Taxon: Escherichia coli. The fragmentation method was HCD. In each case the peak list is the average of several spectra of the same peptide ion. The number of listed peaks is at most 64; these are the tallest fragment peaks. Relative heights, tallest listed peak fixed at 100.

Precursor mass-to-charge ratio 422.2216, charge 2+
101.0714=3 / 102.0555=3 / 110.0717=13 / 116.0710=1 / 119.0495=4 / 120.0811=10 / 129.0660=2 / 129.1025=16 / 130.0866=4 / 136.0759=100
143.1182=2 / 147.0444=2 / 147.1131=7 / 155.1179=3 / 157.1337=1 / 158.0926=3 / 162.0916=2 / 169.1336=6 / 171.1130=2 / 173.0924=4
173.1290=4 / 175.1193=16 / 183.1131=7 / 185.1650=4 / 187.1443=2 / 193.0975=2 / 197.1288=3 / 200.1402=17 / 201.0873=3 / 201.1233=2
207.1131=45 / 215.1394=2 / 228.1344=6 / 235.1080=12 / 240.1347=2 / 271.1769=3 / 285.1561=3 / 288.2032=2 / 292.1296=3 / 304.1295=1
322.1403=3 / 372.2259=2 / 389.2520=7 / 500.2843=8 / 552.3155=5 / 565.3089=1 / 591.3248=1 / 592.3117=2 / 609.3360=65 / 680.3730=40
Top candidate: YAGYTLR
Estimated probability: 0.99
PTMs: none
Matched intensity: 70%
Bond coverage: 6 of 6
Source protein: Inducible ornithine decarboxylase (speF, P24169)
Residues: 587-593
Assignments: y(1) 175.1193, y(2) 288.2032, y(3) 389.2520, y(4) 552.3155, y(5) 609.3360, y(6) 680.3730, b(2) 235.1080, b(3) 292.1296, y(1)-NH3 158.0926, y(2)-NH3 271.1769, y(3)-NH3 372.2259, y(5)-H2O 591.3248, y(5)-NH3 592.3117, a(2) 207.1131, internal AG-CO 101.0714, internal AG 129.0660, internal TL-CO 187.1443, internal TL-H2O 197.1288, internal TL 215.1394, internal GYT-H2O 304.1295, internal GYT 322.1403, immonium Y 136.0759